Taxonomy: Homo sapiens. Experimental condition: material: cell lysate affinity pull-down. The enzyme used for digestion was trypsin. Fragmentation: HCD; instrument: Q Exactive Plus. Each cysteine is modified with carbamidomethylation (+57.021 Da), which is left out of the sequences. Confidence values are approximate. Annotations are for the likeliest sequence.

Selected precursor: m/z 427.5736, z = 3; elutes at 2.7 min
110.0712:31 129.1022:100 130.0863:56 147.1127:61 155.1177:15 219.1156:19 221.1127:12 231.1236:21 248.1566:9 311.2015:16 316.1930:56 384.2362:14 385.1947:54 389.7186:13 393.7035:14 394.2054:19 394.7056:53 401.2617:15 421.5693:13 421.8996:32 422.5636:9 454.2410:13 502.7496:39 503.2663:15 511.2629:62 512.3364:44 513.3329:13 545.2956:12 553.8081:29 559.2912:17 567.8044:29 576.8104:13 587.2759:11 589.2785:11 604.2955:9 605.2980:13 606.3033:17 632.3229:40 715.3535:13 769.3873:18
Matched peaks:
147.1127  y1 +K
632.3229  y5
769.3873  y6 +H
385.1947  y6++
384.2362  b3 +RLN
512.3364  b4 +K
389.7186  b6++ +HE
454.2410  b7++ +E
511.2629  b8++ +N
567.8044  b9++ +L
129.1022  y1-H2O
130.0863  y1-NH3
553.8081  y9-H2O++
248.1566  b4-NH3++
316.1930  b5-H2O++
502.7496  b8-NH3++
559.2912  b9-NH3++
421.5693  precursor-H2O+++
421.8996  precursor-NH3+++
110.0712  immonium H
Proposed peptide: RLNKHEENLK (confidence 99%)
Modified residues: none | Mass error: -0.6 ppm | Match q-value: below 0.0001 | Protein match: Large ribosomal subunit protein uL29 (RPL35, P42766) | Position in protein: 94-103